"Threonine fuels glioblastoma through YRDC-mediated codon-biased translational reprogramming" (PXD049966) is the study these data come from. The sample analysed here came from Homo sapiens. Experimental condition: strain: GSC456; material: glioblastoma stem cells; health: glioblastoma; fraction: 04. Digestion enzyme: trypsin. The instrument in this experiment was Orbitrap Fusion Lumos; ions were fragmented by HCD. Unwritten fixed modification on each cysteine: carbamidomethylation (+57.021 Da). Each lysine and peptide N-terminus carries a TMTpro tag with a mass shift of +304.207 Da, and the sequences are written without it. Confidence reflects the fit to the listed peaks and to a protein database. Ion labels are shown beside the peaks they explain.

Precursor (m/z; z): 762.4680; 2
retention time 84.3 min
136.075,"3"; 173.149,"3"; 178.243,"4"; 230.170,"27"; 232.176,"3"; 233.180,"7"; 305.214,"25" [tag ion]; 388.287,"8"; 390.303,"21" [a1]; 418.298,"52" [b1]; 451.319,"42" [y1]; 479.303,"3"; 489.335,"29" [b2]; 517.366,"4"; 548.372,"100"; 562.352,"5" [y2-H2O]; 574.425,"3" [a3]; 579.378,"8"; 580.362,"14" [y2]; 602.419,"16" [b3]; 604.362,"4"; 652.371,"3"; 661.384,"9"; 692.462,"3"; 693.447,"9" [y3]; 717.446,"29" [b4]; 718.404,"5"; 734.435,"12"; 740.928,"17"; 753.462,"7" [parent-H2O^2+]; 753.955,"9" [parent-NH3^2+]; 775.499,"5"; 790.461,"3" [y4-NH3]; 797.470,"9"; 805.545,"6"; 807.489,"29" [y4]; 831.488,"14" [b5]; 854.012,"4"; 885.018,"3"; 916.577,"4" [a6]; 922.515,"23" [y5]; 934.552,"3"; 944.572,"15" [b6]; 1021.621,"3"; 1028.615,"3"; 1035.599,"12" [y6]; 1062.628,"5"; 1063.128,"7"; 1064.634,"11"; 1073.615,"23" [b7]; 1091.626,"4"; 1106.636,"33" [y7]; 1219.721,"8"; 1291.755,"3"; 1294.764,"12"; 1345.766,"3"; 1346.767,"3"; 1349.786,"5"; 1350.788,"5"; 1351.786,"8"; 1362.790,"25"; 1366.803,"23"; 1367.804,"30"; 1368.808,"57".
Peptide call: IAIDNLEK
Confidence: firm, 99%
Molecular formula: C56[13C]14H120N12[15N]4O20
Calculated monoisotopic mass: 1522.9216 Da
Explained intensity: 47%
Bond coverage: 7 of 7
Protein: Vesicle transport protein SEC20 (BNIP1, Q12981)
Order not fixed by the main ion series: none